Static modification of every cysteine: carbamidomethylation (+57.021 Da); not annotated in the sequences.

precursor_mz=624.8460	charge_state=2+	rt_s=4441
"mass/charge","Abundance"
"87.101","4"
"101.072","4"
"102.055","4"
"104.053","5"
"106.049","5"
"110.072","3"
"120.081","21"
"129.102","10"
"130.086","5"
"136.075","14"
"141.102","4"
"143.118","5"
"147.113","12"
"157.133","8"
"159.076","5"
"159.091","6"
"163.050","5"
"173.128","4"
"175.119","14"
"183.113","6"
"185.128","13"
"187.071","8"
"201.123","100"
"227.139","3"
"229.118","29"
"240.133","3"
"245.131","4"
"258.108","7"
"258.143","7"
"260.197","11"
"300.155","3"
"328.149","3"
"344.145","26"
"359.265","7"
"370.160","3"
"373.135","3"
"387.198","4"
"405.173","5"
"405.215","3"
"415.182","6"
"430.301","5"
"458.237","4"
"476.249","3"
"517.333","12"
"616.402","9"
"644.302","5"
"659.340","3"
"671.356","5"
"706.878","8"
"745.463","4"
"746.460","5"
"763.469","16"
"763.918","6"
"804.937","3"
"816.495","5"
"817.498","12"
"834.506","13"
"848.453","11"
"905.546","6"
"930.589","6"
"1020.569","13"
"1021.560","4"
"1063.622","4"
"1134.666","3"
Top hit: DLDAAFVSAVLK
Conf.: 99%
Lower-ranked matches: none close
Mods: none
Molecular formula: C57H93N13O18
Calculated mass: 1247.6762 Da
Intensity explained: 63%
Taxon: Phaeodactylum tricornutum
Observed mass: 1247.677 Da
Peaks accounted for:
- 120.081: immonium F
- 129.102: y1-H2O
- 130.086: y1-NH3
- 147.113: y1
- 159.076: int SA
- 187.071: int DA
- 201.123: a2
- 229.118: b2
- 240.133: int VSA-H2O
- 258.108: int DAA
- 258.143: int VSA
- 260.197: y2
- 300.155: int LDA
- 344.145: b3
- 359.265: y3
- 405.173: int DAAF
- 405.215: int AFVS
- 415.182: b4
- 430.301: y4
- 517.333: y5
- 616.402: y6
- 745.463: y7-H2O
- 763.469: y7
- 816.495: y8-H2O
- 834.506: y8
- 905.546: y9
- 1020.569: y10

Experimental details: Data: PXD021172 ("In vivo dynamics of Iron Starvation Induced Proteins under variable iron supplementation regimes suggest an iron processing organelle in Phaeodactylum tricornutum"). Sample origin: Phaeodactylum tricornutum. Proteolytic enzyme: trypsin. Instrument | Q Exactive Plus.